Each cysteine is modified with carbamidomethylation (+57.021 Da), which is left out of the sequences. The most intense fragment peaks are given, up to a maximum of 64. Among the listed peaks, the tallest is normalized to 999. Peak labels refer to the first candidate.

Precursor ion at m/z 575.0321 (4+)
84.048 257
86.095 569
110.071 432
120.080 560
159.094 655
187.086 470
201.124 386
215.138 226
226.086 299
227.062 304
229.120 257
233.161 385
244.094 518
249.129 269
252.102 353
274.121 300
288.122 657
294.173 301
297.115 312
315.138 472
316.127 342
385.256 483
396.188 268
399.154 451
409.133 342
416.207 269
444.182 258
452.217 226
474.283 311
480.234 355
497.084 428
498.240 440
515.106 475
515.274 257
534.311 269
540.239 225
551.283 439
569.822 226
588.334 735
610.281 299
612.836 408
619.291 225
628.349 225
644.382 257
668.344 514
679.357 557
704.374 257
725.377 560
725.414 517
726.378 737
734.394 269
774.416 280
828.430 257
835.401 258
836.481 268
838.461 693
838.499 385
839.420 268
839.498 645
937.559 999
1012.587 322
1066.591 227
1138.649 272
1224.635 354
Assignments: L/I immonium = 86.095; H immonium = 110.071; W immonium = 159.094; b_2-18 = 226.086; b_2 = 244.094; internal-SAE = 288.122; b_3-18 = 297.115; y_3 = 474.283; b_5-17 = 540.239; y_4 = 588.334; y_10(2+) = 612.836; y_11-17(2+) = 668.344; y_5 = 725.377; y_6 = 838.461; y_8 = 1066.591; y_10 = 1224.635
Assignment: ENAEISWDQSAEVLHNWIR [probable, 90%]
Modifications: none; Matched intensity: 30%; Bonds covered: 7 of 18; Protein's organism: Homo sapiens; Observed mass: 2296.099 Da; Stretches of unproven order: E1-N2, A3-Q9, S10-A11, E12-V13, W17-R19

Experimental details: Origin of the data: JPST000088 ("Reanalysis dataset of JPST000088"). The biological source of the sample is Homo sapiens. Proteolytic enzyme: trypsin. Mass spectrometer: TripleTOF 5600.